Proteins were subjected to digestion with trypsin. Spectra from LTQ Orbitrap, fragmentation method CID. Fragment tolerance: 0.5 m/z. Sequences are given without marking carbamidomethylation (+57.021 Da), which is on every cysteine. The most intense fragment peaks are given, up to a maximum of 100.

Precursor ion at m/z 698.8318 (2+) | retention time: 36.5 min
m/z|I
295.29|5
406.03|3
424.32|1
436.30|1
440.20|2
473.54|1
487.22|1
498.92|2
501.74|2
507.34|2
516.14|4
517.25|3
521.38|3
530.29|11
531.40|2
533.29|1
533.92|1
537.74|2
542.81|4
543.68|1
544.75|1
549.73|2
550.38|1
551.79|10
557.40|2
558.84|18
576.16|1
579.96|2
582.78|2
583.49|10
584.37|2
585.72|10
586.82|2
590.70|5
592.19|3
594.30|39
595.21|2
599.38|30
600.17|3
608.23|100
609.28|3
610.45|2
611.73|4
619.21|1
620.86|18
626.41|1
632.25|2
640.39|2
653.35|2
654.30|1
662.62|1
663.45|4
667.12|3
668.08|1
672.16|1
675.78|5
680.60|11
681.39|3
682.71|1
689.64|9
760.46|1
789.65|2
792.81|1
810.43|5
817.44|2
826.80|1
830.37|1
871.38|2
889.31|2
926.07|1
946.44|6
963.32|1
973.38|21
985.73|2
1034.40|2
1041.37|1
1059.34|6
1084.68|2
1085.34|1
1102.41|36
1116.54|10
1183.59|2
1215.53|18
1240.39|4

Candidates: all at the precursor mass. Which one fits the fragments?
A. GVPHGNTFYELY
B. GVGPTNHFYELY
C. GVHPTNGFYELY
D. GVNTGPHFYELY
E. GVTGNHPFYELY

Final answer: B, GVGPTNHFYELY.

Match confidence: almost certain
Peak assignments: y2 295.29 | b10^2 551.79 | y9-H2O^2 583.49 | y9^2 592.19 | b11-H2O^2 599.38 | b11^2 608.23 | y10^2 620.86 | b7 663.45 | precursor-H2O^2 689.64 | b8 810.43 | y6 871.38 | b9 973.38 | b10 1102.41 | b11 1215.53 | y10 1240.39